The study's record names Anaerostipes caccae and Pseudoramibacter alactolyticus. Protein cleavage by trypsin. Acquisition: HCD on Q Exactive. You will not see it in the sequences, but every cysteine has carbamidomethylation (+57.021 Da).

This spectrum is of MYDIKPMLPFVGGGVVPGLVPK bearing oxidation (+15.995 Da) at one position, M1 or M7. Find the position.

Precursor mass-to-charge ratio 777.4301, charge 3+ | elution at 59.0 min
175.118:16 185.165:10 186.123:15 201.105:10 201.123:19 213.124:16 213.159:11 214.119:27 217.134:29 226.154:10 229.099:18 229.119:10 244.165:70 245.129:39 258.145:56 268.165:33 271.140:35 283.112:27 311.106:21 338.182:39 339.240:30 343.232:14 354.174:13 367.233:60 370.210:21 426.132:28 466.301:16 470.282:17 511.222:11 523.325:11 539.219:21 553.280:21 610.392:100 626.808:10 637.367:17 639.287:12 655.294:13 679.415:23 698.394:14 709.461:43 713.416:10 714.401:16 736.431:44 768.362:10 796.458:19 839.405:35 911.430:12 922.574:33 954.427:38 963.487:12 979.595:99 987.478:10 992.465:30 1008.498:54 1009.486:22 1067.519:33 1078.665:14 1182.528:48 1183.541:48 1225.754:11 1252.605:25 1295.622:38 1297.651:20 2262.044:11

The modified residue is M1: M[Oxidation]YDIKPMLPFVGGGVVPGLVPK. The signal assigned to b_2 at 311.106, b_3 at 426.132 and b_4 at 539.219 is compatible with M1 and not with M7.

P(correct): 99%
Fragment matches: 244.165 (y_2), 343.232 (y_3), 610.392 (y_6), 709.461 (y_7), 922.574 (y_10), 979.595 (y_11), 1078.665 (y_12), 311.106 (b_2), 426.132 (b_3), 539.219 (b_4), 1008.498 (b_8), 553.280 (b_9++), 1252.605 (b_10), 626.808 (b_10++), 226.154 (y_2-H2O), 283.112 (a_2), 511.222 (a_4), 214.119 (internal-VGG), 268.165 (internal-PGL), 271.140 (internal-VGGG), 339.240 (internal-IKP), 367.233 (internal-VPGL), 470.282 (internal-IKPM)